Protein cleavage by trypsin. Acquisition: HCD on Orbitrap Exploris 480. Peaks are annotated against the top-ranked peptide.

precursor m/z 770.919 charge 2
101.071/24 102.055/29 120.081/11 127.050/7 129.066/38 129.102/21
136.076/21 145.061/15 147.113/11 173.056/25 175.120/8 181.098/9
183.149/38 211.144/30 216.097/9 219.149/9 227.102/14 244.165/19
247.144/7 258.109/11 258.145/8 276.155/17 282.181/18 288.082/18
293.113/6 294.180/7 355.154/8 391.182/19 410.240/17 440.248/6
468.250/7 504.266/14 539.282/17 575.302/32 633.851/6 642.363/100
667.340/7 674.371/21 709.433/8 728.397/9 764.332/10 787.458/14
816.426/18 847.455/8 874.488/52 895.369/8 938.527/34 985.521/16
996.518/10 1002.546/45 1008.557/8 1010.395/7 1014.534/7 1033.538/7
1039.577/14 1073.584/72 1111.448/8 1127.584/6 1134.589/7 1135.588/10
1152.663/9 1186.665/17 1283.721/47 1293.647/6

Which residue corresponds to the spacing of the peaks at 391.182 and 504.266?
The match is leucine or isoleucine (L/I): gap 113.084, residue mass 113.084.

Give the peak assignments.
{"y1+": 147.113, "y2+": 276.155, "y3+": 391.182, "y4+": 504.266, "y5+": 575.302, "y6+": 674.371, "y7+": 787.458, "y8+": 874.488, "y9+": 1002.546, "y10+": 1073.584, "y11+": 1186.665, "y12+": 1283.721, "y12++": 642.363, "b2+": 129.066, "b3+": 258.109, "b5+": 468.250, "b6+": 539.282, "b7+": 667.340, "y1-H2O+": 129.102, "y2-H2O+": 258.145, "y9-NH3+": 985.521, "y12-NH3++": 633.851, "a2+": 101.071, "a5+": 440.248, "int(QS)": 216.097, "int(EP)": 227.102, "int(PLA)": 282.181, "int(PLAQ)": 410.240, "imm. E": 102.055}

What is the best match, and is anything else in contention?
GAEPLAQSLVALDEK
Estimated probability: 99%
Alternatives: none
Probable second peptide in the scan: IPSAVGYQPTLATDMGQM[Oxidation]QER [z=3] - y1+ 175.120, b2+ 211.144, y6+ 764.332, b8+ 816.426, y7+ 895.369, y9+ 1111.448